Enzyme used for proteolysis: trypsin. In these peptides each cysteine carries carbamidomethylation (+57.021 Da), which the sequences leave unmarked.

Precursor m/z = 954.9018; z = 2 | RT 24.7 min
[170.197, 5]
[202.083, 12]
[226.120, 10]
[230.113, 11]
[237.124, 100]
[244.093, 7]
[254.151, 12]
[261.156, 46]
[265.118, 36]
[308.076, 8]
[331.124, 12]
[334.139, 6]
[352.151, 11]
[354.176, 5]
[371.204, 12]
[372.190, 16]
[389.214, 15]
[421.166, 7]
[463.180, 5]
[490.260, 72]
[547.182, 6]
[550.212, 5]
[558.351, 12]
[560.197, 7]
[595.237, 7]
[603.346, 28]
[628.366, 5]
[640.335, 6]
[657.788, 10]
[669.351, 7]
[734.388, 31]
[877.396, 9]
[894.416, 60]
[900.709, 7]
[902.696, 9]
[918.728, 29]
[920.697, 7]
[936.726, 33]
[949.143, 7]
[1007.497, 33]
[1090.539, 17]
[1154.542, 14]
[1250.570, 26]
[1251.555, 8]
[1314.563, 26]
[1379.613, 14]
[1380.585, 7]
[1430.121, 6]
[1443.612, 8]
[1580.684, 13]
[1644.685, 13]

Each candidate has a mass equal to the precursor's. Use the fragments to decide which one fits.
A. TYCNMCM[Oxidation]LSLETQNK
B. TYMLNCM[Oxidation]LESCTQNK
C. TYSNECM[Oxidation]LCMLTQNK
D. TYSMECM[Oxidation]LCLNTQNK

TYSNECM[Oxidation]LCMLTQNK, option C.

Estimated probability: 99%
Fragment annotation: 202.083 internal SN, 230.113 internal TQ, 237.124 a2, 244.093 internal NE, 261.156 y2, 265.118 b2, 308.076 internal CM[Oxidation], 331.124 internal SNE, 334.139 b3-H2O, 352.151 b3, 371.204 y3-H2O, 372.190 y3-NH3, 389.214 y3, 490.260 y4, 595.237 b5, 603.346 y5, 657.788 y10++, 734.388 y6, 877.396 y7-NH3, 894.416 y7, 1007.497 y8, 1090.539 y9-CH4SO, 1154.542 y9, 1250.570 y10-CH4SO, 1314.563 y10, 1379.613 y11-CH4SO, 1443.612 y11, 1580.684 y13-CH4SO, 1644.685 y13